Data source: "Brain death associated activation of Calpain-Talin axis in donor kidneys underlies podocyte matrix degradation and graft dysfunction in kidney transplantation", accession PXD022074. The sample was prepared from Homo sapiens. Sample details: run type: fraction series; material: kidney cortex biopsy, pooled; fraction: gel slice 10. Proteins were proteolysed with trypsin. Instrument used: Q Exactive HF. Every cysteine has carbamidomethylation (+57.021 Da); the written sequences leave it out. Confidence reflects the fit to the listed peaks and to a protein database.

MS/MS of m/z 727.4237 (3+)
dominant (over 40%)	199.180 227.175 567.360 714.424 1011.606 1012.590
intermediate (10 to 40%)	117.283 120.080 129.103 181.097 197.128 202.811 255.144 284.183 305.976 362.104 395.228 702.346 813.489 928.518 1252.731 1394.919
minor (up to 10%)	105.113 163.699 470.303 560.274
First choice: LLMDDLKVLQPTVFPVVPR (90%)
Modifications: none
Matched intensity: 70%
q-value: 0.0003
Protein: Long-chain-fatty-acid--CoA ligase 1 (ACSL1, P33121)
Position in protein: 350-368
Species: Homo sapiens
Measured neutral mass: 2179.249 Da
Labelled peaks: imm. F (120.08); PV internal (197.13); a2 (199.18); b2 (227.18); y2-NH3 (255.14); y5(2+) (284.18); y4 (470.30); y5 (567.36); y6 (714.42); y7 (813.49); b8 (928.52); y9 (1011.61); y11 (1252.73)